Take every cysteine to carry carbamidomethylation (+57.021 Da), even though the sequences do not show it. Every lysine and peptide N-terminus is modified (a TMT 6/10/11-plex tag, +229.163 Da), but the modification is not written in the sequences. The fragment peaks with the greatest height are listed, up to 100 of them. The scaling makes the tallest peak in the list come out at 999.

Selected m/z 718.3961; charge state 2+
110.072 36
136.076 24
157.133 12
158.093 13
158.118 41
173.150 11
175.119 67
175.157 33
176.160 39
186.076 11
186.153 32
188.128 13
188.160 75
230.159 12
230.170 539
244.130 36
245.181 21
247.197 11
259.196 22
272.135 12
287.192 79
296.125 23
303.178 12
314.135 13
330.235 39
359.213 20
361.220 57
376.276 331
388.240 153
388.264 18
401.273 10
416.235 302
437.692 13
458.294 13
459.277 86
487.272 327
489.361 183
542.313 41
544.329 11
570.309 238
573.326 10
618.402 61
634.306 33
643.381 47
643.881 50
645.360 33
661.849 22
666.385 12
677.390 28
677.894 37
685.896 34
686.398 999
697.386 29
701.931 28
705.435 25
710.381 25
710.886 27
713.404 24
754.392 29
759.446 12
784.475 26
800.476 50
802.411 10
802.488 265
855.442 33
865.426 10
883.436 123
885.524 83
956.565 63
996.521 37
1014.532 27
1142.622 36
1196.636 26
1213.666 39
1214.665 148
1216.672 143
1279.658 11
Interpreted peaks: y1 +K 376.28, y2 +L 489.36, y3 +E 618.40, y4 +S 705.44, y5 +P 802.49, b1 +G 287.19, b2 +E 416.24, b3 +A 487.27, b4 +M(ox) 634.31, y5-H2O 784.48, y6-CH4SO 885.52, y7-CH4SO 956.57, b4-CH4SO 570.31, b6-CH4SO 754.39, b7-CH4SO 883.44, b8-CH4SO 996.52, a1 259.20, a2 388.24, a3 459.28, precursor-CH4SO²⁺ 686.40, int PSE-H2O 296.13, int PSE 314.14, whole tag 230.17
Proposed peptides:
1. GEAM(ox)PSELK [almost certain]
Precursor error: -1.2 ppm | Matched intensity: 71% | Bonds covered: 8 of 8 | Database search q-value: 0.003 | Protein match: Glyoxylate reductase/hydroxypyruvate reductase (Grhpr, Q91Z53) | Location: 319-327 | Order not fixed by the main ion series: none

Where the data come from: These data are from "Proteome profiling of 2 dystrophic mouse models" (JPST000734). The biological material was derived from Mus musculus. Peptides were produced with trypsin as the protease. Instrument and fragmentation method: Q Exactive, HCD.